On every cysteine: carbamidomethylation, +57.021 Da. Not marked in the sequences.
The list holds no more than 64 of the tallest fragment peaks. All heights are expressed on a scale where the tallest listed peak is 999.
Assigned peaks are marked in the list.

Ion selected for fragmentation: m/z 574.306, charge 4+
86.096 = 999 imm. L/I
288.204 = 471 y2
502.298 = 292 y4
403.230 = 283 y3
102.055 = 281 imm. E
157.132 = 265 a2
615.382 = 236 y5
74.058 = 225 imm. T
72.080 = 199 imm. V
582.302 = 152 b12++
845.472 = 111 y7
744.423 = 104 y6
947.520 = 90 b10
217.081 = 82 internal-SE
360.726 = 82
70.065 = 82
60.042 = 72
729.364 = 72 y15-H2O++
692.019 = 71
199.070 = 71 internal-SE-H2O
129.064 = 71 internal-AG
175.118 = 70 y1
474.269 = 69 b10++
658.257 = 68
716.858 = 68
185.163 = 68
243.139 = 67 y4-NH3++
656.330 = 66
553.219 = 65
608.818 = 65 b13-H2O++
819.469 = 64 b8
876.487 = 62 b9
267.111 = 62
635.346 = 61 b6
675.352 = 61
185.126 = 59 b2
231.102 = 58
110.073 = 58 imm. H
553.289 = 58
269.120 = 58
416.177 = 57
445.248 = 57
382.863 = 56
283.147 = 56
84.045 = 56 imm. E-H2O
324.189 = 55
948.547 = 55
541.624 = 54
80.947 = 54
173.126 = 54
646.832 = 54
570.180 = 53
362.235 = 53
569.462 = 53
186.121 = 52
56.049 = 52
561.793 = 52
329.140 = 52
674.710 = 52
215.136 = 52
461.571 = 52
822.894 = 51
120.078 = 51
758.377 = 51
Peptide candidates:
1) LALEHALAGASEAGGTTELVDLR, firm, 99%
Molecular formula: C98H164N28O35
Explained intensity: 68%
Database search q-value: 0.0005
Source protein: FMN reductase (ssuE1, I3R8J6)
Location: 21-43
Organism: Haloferax mediterranei
Observed mass: 2293.195 Da

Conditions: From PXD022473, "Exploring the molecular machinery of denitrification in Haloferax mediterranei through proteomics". Species: Haloferax mediterranei ATCC 33500. Membrane pellet solubilised with Triton X-100, enriched by DEAE-Sepharose then Q-Sepharose; TCA precipitation, reduction, alkylation, trypsin in-solution digestion, C18 desalting; Agilent 1290 LC with AdvanceBio peptide mapping column, 6550 QTOF, positive ESI, Auto MS/MS top 20. Sample details: strain: R-4 (ATCC 33500); material: membrane fraction (detergent micelles); genotype: wild type; treatment: anaerobic with 50 mM nitrate (denitrifying); time: 6 days anaerobic incubation; medium: 20% salt water with 0.5% yeast extract; extract: Triton X-100 solubilised membrane proteins; method: reversed-phase peptide LC, positive ESI QTOF, Auto MS/MS. The digest was prepared with trypsin. MS/MS fragmentation: CID.